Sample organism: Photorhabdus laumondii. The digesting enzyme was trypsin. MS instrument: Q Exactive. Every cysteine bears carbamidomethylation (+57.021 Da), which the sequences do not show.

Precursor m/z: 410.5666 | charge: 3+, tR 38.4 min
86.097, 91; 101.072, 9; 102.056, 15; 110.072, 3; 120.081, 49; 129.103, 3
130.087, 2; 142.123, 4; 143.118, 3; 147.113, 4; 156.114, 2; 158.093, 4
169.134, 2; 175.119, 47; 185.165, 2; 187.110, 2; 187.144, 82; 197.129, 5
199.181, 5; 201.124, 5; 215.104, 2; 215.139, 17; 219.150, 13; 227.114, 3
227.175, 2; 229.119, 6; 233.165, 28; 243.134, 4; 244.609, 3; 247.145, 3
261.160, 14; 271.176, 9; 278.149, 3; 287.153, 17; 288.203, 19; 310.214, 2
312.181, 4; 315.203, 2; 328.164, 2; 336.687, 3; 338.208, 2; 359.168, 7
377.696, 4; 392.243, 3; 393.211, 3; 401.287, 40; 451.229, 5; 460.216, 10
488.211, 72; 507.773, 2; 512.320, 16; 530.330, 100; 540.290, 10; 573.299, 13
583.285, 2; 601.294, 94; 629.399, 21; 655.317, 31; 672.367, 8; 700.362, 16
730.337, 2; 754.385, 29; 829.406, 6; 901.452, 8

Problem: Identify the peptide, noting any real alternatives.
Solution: SRDELVELIR (prob. 99%)

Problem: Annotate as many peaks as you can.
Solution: 86.097 [immonium L/I] | 102.056 [immonium E] | 158.093 [y1-NH3] | 175.119 [y1] | 199.181 [internal LI-CO] | 201.124 [internal VE-CO] | 215.139 [internal EL-CO] | 227.114 [b2-NH3] | 227.175 [internal LI] | 229.119 [internal VE] | 243.134 [internal EL] | 244.609 [b4++] | 271.176 [y2-NH3] | 288.203 [y2] | 315.203 [y5++] | 359.168 [b3] | 401.287 [y3] | 460.216 [a4] | 488.211 [b4] | 512.320 [y4-H2O] | 530.330 [y4] | 573.299 [a5] | 583.285 [b5-H2O] | 601.294 [b5] | 629.399 [y5] | 672.367 [a6] | 700.362 [b6] | 829.406 [b7]

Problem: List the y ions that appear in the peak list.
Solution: y1, y2, y3, y4 and y5.

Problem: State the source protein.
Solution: Magnesium and cobalt efflux protein CorC (corC, A0A6L9JP74), residues 33 to 42.

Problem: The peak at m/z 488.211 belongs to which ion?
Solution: Peak m/z 488.211 -> b4: the first 4 residues (SRDE), charge 1+.